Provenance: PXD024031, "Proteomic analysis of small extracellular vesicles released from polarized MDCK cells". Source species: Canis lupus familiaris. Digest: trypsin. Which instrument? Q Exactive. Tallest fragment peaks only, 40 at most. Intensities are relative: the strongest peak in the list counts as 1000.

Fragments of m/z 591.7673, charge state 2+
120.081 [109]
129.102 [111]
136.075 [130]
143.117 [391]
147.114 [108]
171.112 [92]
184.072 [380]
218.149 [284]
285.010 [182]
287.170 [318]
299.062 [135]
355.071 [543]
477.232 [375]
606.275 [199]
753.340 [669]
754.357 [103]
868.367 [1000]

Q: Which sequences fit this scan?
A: GSGLDFEGSDAK [secure]

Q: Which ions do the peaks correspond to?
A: 120.081 immonium F, 129.102 y1-H2O, 143.117 internal-GL-CO, 147.114 y1, 171.112 internal-GL, 184.072 b3-H2O, 218.149 y2, 477.232 y5, 606.275 y6, 753.340 y7, 868.367 y8

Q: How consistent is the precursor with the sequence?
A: Calc. m/z 591.7673, error 0.0 ppm.

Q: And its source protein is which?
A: AHNAK nucleoprotein (AHNAK, A0A8C0MJ24), residues 5130 to 5141.